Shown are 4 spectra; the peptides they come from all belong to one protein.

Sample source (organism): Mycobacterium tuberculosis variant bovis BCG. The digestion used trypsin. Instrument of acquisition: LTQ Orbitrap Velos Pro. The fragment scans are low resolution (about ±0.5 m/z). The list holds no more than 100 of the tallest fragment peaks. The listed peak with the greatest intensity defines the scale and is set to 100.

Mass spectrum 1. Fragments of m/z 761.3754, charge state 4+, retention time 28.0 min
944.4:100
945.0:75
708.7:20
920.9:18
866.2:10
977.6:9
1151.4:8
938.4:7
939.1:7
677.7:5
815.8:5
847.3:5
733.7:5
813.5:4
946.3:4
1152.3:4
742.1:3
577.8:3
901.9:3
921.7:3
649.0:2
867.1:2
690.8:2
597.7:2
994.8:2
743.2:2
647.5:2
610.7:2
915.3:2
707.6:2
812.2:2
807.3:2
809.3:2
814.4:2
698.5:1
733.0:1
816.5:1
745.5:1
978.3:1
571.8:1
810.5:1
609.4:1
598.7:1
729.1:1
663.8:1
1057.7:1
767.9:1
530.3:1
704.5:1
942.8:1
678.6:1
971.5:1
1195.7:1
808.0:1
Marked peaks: 946.3 = y8, 649.0 = y11^2, 866.2 = y15^2, 577.8 = y15^3, 994.8 = y18^2, 1151.4 = y21^2, 847.3 = y23^3, 920.9 = y25^3, 944.4 = y26^3, 977.6 = y27^3
Best hit: LVAGYTHPTDGTVTFEGHNVHAEYASLR [high, 99%]

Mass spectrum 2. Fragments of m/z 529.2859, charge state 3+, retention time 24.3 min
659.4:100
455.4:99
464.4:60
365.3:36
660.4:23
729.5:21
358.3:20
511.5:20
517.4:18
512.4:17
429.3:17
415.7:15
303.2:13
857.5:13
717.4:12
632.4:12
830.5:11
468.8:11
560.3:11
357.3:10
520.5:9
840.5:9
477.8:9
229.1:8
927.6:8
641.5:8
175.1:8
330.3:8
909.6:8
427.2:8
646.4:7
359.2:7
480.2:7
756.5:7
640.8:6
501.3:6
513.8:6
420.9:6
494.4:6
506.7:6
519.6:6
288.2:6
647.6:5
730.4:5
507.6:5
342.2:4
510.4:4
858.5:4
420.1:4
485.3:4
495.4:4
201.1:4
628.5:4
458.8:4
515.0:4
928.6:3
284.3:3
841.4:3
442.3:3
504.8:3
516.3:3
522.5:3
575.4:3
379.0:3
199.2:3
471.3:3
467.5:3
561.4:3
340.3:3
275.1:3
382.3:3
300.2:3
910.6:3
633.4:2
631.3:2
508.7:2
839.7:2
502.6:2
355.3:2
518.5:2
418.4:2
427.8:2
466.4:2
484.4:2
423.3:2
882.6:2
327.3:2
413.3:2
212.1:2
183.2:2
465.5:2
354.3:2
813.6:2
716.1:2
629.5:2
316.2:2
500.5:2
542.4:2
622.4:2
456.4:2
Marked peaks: 175.1 = y1, 575.4 = y5, 632.4 = y6, 729.5 = y7, 365.3 = y7^2, 830.5 = y8, 415.7 = y8^2, 927.6 = y9, 464.4 = y9^2, 275.1 = b2, 560.3 = b5, 659.4 = b6, 756.5 = b7, 857.5 = b8, 477.8 = b9^2, 455.4 = y9-H2O^2, 468.8 = b9-H2O^2, 429.3 = b8^2 or b4-H2O, 633.4 = y6+i, 660.4 = b6+i, 730.4 = y7+i, 858.5 = b8+i, 928.6 = y9+i
Best hit: HHATLVPTPGGTEIR [high, 99%]

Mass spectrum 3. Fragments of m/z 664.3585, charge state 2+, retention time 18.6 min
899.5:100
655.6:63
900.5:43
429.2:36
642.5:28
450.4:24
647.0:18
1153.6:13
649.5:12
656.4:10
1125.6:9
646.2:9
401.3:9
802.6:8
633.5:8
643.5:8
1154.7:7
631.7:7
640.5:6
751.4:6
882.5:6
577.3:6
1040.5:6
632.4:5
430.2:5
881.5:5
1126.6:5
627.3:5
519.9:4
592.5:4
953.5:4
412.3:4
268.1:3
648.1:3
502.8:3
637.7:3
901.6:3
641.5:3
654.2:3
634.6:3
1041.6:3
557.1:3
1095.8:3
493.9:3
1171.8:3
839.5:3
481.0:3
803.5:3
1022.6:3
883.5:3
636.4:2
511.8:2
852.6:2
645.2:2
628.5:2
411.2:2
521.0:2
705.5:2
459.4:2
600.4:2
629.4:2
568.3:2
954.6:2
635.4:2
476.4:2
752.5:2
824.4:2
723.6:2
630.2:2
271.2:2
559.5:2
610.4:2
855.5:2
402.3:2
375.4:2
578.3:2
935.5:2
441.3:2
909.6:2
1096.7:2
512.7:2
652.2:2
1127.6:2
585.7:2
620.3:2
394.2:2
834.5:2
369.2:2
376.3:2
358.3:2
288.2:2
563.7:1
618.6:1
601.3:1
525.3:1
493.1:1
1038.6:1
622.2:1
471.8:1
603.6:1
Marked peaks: 577.3 = y5, 705.5 = y6, 802.6 = y7, 899.5 = y8, 450.4 = y8^2, 429.2 = b5, 751.4 = b8, 852.6 = b9, 953.5 = b10, 1040.5 = b11, 1153.6 = b12, 881.5 = y8-H2O, 882.5 = y8-NH3, 411.2 = b5-H2O, 412.3 = b5-NH3, 401.3 = a5, 1125.6 = a12, 655.6 = parent-H2O^2, 430.2 = b5+i, 578.3 = y5+i, 752.5 = b8+i, 803.5 = y7+i, 883.5 = y8-NH3+i, 900.5 = y8+i, 954.6 = b10+i, 1041.6 = b11+i, 1154.7 = b12+i
Best hit: GSAGRPPQTTSIR [high, 99%]

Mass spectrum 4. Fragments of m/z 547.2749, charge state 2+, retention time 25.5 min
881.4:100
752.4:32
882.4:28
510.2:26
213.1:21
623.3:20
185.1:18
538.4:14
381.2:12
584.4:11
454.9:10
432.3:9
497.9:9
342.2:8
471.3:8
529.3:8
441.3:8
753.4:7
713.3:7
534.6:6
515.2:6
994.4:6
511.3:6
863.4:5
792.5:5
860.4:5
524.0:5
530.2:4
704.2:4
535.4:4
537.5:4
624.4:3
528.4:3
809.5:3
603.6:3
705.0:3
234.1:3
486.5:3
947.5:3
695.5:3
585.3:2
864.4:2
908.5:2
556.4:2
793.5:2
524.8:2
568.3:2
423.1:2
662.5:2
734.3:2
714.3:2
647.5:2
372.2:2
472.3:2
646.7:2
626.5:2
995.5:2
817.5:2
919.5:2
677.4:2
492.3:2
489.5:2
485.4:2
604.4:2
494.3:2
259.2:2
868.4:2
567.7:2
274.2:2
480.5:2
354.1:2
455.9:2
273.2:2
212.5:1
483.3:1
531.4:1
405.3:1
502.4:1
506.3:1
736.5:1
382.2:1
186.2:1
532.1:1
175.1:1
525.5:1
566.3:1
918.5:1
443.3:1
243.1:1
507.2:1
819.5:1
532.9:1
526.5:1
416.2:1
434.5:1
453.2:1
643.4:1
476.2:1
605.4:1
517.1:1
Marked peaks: 234.1 = y2, 381.2 = y3, 510.2 = y4, 623.3 = y5, 752.4 = y6, 881.4 = y7, 441.3 = y7^2, 994.4 = y8, 497.9 = y8^2, 213.1 = b2, 342.2 = b3, 471.3 = b4, 584.4 = b5, 860.4 = b7, 947.5 = b8, 734.3 = y6-H2O, 863.4 = y7-H2O, 432.3 = y7-H2O^2, 185.1 = a2, 538.4 = parent-H2O^2, 382.2 = y3+i, 472.3 = b4+i, 511.3 = y4+i, 585.3 = b5+i, 624.4 = y5+i, 753.4 = y6+i, 882.4 = y7+i, 995.5 = y8+i
Best hit: VLEELEM(ox)SK [high, 99%]

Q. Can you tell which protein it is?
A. ABC transporter ATP-binding/permease protein Rv1747 (Rv1747, O65934).

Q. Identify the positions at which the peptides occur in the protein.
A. GSAGRPPQTTSIR (108-120), HHATLVPTPGGTEIR (250-264), LVAGYTHPTDGTVTFEGHNVHAEYASLR (364-391), VLEELEMSK (437-445).

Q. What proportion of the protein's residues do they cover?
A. 65/865 residues (8%).